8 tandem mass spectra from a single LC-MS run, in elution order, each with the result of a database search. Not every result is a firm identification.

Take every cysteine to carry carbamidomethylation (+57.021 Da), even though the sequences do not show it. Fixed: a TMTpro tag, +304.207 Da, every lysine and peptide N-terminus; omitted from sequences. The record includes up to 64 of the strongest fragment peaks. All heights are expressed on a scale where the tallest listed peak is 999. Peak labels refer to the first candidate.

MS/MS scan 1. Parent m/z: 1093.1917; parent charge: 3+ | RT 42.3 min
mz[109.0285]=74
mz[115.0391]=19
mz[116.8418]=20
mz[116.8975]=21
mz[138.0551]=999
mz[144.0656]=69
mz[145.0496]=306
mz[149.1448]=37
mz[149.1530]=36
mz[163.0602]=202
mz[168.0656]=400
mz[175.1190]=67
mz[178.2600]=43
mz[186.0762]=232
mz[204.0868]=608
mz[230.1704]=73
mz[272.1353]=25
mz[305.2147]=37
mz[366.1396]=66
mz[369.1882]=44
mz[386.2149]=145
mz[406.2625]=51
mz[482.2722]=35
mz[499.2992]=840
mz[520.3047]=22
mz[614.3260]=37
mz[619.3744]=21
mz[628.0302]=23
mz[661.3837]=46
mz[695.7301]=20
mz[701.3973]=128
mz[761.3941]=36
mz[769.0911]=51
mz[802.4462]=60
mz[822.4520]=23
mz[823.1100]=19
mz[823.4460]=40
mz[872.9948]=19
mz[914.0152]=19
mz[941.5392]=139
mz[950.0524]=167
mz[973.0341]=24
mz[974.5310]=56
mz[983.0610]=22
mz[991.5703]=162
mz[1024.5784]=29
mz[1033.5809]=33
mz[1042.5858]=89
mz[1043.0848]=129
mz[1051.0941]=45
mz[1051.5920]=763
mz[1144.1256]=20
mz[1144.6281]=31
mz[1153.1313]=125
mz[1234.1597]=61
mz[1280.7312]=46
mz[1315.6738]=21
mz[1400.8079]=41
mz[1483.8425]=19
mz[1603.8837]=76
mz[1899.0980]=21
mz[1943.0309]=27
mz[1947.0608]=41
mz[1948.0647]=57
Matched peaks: {"y1 +R": 175.1190, "y3 +PN": 386.2149, "y4 +L": 499.2992, "y5 +D": 614.3260, "y6 +F": 761.3941, "y8 +SK": 1280.7312, "b1 +T": 406.2625, "b2 +N": 520.3047, "b3 +V": 619.3744, "b7": 1400.8079, "y2-NH3": 272.1353, "y3-NH3": 369.1882, "y4-NH3": 482.2722, "HexNAc fragment": 138.0551, "HexNAc fragment": 144.0656, "HexNAc-2H2O": 168.0656, "HexNAc-H2O": 186.0762, "HexNAc": 204.0868, "HexHexNAc": 366.1396, "Y1 3+": 701.3973, "Y2 3+": 769.0911, "Y3 3+": 823.1100, "Y0 2+": 950.0524, "Y1 2+": 1051.5920, "Y2 2+": 1153.1313, "Y3 2+": 1234.1597, "Y0": 1899.0980, "whole tag": 305.2147, "Y3 3+ 13C": 823.4460}
First choice: TN(+1378.48)VSKFDLPNR (confidence 0.90)
Chemical formula: C124[13C]14H227N21[15N]4O64
Calculated monoisotopic mass: 3276.5628 Da
Precursor mass error: -2.9 ppm
Share of listed intensity explained: 72%
Backbone bonds with an ion: 8 of 10
Observed mass: 3276.553 Da

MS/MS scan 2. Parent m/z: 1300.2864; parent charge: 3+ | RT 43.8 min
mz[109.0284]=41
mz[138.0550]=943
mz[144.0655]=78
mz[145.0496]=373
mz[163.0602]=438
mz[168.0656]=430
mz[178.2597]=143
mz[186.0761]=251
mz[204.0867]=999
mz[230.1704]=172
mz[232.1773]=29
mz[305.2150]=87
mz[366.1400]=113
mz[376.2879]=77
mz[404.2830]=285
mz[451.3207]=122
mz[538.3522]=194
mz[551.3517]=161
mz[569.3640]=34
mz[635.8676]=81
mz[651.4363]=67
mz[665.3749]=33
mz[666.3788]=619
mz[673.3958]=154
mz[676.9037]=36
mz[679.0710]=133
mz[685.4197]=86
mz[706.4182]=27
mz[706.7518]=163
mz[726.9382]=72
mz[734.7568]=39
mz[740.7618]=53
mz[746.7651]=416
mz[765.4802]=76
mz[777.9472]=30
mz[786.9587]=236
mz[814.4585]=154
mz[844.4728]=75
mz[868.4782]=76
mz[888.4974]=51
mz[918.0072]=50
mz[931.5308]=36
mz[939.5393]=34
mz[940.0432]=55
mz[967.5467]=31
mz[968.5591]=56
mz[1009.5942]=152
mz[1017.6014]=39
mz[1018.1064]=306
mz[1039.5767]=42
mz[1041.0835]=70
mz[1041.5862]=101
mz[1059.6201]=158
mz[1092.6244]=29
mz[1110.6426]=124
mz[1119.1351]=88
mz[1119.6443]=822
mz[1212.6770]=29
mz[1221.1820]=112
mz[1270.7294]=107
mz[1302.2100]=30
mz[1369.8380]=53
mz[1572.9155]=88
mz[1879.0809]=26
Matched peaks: -
First choice: not identified
Observed mass: 3897.837 Da

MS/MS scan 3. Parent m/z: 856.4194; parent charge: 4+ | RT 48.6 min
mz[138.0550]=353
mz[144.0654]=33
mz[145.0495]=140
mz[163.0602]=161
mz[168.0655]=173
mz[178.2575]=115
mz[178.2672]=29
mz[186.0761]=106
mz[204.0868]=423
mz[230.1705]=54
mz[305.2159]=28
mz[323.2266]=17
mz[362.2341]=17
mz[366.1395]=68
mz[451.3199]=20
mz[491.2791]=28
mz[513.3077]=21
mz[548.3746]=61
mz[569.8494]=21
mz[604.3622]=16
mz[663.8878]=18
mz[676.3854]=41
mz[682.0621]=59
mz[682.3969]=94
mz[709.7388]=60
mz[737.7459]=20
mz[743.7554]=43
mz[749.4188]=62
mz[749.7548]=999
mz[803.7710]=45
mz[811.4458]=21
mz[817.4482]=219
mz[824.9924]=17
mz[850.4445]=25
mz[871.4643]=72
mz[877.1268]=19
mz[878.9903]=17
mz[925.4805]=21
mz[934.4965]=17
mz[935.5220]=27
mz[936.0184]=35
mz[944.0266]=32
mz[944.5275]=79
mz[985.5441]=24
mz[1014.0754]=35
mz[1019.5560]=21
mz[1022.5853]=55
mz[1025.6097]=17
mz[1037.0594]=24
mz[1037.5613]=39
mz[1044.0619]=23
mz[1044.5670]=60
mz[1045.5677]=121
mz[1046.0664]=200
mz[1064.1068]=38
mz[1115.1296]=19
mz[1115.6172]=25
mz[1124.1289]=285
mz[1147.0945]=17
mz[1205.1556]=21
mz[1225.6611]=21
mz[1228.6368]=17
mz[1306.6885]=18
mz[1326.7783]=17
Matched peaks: {"y1 +K": 451.3199, "y2 +P": 548.3746, "y6": 1025.6097, "y6 2+": 513.3077, "y7 2+ +L": 569.8494, "y9 +ST": 1326.7783, "y9 2+": 663.8878, "b1 +G": 362.2341, "b2 +E": 491.2791, "b3 +L": 604.3622, "b7": 1019.5560, "HexNAc fragment": 138.0550, "HexNAc fragment": 144.0654, "HexNAc-2H2O": 168.0655, "HexNAc-H2O": 186.0761, "HexNAc": 204.0868, "HexHexNAc": 366.1395, "Y0 3+": 682.0621, "Y1 3+": 749.7548, "Y2 3+": 817.4482, "Y3 3+": 871.4643, "Y4 3+": 925.4805, "Y0 2+": 1022.5853, "Y1 2+": 1124.1289, "Y2 2+": 1225.6611, "Y3 2+": 1306.6885, "whole tag": 305.2159, "Y0 3+ 13C": 682.3969}
First choice: GELN(+1378.48)STLFSSRPK (confidence 0.90)
Chemical formula: C130[13C]14H238N22[15N]4O67
Calculated monoisotopic mass: 3421.6367 Da
Precursor mass error: +3.5 ppm
Share of listed intensity explained: 65%
Backbone bonds with an ion: 8 of 12
Observed mass: 3421.648 Da

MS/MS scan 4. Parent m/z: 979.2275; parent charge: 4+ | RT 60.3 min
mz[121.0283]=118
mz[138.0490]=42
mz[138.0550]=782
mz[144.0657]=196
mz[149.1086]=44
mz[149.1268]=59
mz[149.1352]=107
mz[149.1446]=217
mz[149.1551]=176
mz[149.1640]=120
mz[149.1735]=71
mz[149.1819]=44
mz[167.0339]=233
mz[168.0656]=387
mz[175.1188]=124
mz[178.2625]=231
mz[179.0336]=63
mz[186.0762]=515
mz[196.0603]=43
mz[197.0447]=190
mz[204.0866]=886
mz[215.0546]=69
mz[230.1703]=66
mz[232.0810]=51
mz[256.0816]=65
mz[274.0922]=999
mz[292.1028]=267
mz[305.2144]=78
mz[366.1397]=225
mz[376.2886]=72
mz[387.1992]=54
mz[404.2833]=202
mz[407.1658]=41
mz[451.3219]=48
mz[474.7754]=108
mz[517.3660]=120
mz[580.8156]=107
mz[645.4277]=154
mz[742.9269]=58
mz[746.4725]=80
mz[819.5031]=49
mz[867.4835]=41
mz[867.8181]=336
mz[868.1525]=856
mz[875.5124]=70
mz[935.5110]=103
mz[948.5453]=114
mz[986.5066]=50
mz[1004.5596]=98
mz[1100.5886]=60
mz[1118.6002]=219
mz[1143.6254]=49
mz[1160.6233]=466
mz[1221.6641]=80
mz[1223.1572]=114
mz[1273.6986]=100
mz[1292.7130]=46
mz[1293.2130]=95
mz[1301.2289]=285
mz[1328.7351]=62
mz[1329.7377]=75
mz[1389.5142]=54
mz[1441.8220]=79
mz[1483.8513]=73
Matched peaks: {"y1 +R": 175.1188, "y3 +PD": 387.1992, "y4 +K": 819.5031, "y5 +E": 948.5453, "y5 2+": 474.7754, "y7 +PD": 1160.6233, "y7 2+": 580.8156, "y8 +L": 1273.6986, "y10 +PL": 1483.8513, "b1 +V": 404.2833, "b2 +L": 517.3660, "b3 +Q": 645.4277, "b4 +T": 746.4725, "b5 +E": 875.5124, "b6 +E": 1004.5596, "b7 +N": 1118.6002, "b9 +PL": 1328.7351, "b10 +L": 1441.8220, "b7-H2O": 1100.5886, "a1": 376.2886, "HexNAc fragment": 138.0550, "HexNAc fragment": 144.0657, "HexNAc-2H2O": 168.0656, "HexNAc-H2O": 186.0762, "HexNAc": 204.0866, "NeuAc-H2O": 274.0922, "NeuAc": 292.1028, "HexHexNAc": 366.1397, "Y0 3+": 867.8181, "Y1 3+": 935.5110, "Y0 2+": 1301.2289, "internal-PDEKPD": 986.5066, "whole tag": 305.2144, "Y0 3+ 13C": 868.1525, "b9 13C": 1329.7377}
First choice: VLQT(+1312.46)EENPLLPDEKPDR (confidence 0.90)
Chemical formula: C152[13C]14H271N29[15N]4O73
Calculated monoisotopic mass: 3912.8859 Da
Precursor mass error: -1.3 ppm
Share of listed intensity explained: 76%
Backbone bonds with an ion: 13 of 16
Observed mass: 3912.881 Da

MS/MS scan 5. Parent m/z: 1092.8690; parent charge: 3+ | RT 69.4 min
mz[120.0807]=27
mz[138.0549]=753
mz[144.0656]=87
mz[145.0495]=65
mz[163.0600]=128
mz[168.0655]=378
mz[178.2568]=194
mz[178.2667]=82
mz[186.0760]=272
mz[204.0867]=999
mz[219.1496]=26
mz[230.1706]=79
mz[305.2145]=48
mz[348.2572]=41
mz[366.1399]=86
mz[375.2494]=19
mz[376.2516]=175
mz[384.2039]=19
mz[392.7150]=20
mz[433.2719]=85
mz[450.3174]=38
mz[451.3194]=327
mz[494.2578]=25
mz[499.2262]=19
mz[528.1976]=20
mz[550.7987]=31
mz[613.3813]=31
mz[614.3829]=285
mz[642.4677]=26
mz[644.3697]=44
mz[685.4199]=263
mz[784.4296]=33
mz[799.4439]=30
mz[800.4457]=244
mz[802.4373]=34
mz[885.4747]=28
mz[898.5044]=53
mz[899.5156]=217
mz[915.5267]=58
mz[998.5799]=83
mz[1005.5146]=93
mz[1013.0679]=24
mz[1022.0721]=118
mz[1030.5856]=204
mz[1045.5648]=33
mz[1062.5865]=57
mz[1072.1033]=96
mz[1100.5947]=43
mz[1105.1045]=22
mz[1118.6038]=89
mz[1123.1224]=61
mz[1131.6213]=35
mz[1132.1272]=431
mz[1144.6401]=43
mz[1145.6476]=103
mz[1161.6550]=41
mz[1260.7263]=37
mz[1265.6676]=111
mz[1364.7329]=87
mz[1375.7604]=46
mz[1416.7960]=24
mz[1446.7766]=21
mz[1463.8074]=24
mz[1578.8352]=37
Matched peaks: {"y1 +K": 451.3194, "y2 +Y": 614.3829, "y3 +A": 685.4199, "y4 +D": 800.4457, "y5 +V": 899.5156, "y6 +V": 998.5799, "y7 +F": 1145.6476, "y10 +GTL": 1416.7960, "b1 +A": 376.2516, "b2 +G": 433.2719, "b4 +PN": 644.3697, "b6 +GT": 802.4373, "b7 +L": 915.5267, "b8 +F": 1062.5865, "b9 +V": 1161.6550, "b10 +V": 1260.7263, "b11 +D": 1375.7604, "b12 +A": 1446.7766, "b6-H2O": 784.4296, "b7-NH3": 898.5044, "b8-NH3": 1045.5648, "b9-NH3": 1144.6401, "a1": 348.2572, "HexNAc fragment": 138.0549, "HexNAc fragment": 144.0656, "HexNAc-2H2O": 168.0655, "HexNAc-H2O": 186.0760, "HexNAc": 204.0867, "HexHexNAc": 366.1399, "Hex2HexNAc": 528.1976, "Y0 2+": 1030.5856, "Y1 2+": 1132.1272, "imm(F)": 120.0807, "whole tag": 305.2145}
First choice: AGPN(+1216.42)GTLFVVDAYK (confidence 0.90)
Chemical formula: C129[13C]14H228N20[15N]4O61
Calculated monoisotopic mass: 3275.5828 Da
Precursor mass error: +0.7 ppm
Share of listed intensity explained: 77%
Backbone bonds with an ion: 11 of 13
Observed mass: 3275.585 Da

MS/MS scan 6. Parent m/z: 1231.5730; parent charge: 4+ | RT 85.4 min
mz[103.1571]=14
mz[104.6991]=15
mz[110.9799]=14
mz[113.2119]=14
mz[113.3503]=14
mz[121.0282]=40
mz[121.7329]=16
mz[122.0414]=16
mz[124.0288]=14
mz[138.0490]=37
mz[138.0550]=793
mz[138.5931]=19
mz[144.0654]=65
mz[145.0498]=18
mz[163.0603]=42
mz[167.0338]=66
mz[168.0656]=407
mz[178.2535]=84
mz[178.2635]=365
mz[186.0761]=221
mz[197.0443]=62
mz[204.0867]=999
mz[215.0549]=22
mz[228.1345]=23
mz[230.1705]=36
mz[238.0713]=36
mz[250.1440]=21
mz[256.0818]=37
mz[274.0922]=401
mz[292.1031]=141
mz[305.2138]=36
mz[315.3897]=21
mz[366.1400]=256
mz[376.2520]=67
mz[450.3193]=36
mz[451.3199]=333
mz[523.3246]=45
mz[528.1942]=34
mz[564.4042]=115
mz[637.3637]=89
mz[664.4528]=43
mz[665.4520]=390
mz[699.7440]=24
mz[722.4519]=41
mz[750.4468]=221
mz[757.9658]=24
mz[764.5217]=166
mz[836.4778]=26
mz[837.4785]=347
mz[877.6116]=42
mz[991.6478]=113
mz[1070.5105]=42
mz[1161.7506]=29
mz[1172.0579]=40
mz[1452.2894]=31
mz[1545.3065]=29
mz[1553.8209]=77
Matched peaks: -
First choice: unidentified
Observed mass: 4922.263 Da

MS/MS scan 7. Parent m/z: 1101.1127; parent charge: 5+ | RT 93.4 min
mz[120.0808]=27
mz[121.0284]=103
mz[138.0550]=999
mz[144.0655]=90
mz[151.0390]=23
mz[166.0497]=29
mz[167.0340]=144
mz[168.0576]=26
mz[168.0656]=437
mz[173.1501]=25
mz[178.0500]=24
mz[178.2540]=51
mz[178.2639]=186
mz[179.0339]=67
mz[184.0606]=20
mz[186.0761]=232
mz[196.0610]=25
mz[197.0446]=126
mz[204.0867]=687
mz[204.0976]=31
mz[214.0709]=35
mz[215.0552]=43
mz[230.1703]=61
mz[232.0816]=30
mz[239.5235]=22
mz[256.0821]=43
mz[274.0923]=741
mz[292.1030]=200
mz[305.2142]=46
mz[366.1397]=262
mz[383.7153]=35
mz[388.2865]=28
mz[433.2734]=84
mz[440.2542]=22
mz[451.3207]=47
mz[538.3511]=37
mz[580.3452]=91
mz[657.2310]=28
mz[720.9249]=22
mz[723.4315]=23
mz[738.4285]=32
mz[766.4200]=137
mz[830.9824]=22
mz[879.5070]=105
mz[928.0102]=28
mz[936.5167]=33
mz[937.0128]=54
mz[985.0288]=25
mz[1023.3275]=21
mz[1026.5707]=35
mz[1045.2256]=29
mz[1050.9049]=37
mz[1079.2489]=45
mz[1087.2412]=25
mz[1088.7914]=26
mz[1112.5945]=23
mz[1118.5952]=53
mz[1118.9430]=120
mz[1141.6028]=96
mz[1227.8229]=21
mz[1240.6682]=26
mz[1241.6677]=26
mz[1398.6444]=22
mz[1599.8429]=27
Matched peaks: {"y1 +K": 451.3207, "y2 +S": 538.3511, "b1 +Q": 433.2734, "b2 +F": 580.3452, "b3 +W": 766.4200, "b4 +I": 879.5070, "b5 +F": 1026.5707, "b6 +D": 1141.6028, "b7 +V": 1240.6682, "a3": 738.4285, "HexNAc fragment": 138.0550, "HexNAc fragment": 144.0655, "HexNAc-2H2O": 168.0656, "HexNAc-H2O": 186.0761, "HexNAc": 204.0867, "HexHexNAc": 366.1397, "Y0 3+": 1050.9049, "Y1 3+": 1118.5952, "imm(F)": 120.0808, "whole tag": 305.2142, "b7 13C": 1241.6677}
First choice: QFWIFDVQNPDDVAKNSSK plus an N-glycan near 2351 Da; its composition is open (confidence 0.90)
Observed mass: 5500.527 Da

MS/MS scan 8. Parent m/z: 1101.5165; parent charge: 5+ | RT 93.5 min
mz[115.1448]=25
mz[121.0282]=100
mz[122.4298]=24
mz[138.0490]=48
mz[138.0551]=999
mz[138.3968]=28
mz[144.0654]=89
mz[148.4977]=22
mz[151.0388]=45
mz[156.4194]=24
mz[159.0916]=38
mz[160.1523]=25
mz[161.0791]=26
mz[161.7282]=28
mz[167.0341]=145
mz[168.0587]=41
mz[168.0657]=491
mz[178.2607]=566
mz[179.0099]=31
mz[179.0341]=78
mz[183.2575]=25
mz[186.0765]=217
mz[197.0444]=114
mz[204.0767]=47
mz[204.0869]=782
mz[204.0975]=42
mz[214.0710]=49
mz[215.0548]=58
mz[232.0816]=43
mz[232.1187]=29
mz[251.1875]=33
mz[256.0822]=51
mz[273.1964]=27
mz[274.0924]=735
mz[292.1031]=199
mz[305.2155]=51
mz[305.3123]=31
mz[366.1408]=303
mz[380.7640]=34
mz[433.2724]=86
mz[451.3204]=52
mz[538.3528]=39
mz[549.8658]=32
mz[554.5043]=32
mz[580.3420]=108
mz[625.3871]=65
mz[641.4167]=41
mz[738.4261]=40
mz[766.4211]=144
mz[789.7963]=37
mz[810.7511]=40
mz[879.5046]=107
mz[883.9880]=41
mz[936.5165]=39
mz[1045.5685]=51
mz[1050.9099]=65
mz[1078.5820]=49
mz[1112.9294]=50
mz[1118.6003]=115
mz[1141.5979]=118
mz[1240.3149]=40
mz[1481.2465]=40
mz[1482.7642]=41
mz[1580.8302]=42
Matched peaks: {"y1 +K": 451.3204, "y2 +S": 538.3528, "y3 +S": 625.3871, "b1 +Q": 433.2724, "b2 +F": 580.3420, "b3 +W": 766.4211, "b4 +I": 879.5046, "b6 +FD": 1141.5979, "b9 +VQN": 1482.7642, "a3": 738.4261, "HexNAc fragment": 138.0551, "HexNAc fragment": 144.0654, "HexNAc-2H2O": 168.0657, "HexNAc-H2O": 186.0765, "HexNAc": 204.0869, "HexHexNAc": 366.1408, "Y0 3+": 1050.9099, "Y1 3+": 1118.6003, "Y3 3+": 1240.3149, "imm(W)": 159.0916, "whole tag": 305.2155}
First choice: QFWIFDVQNPDDVAKNSSK with an N-glycan of about 2353 Da, composition not settled (confidence 0.90)
Observed mass: 5502.546 Da

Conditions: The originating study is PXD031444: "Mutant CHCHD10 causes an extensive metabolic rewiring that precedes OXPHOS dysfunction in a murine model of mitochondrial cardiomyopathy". Species: Mus musculus. Conditions of this sample: material: heart. Peptides were generated by digestion with trypsin. The mass spectrometer used was Orbitrap Fusion Lumos, with HCD as the fragmentation method.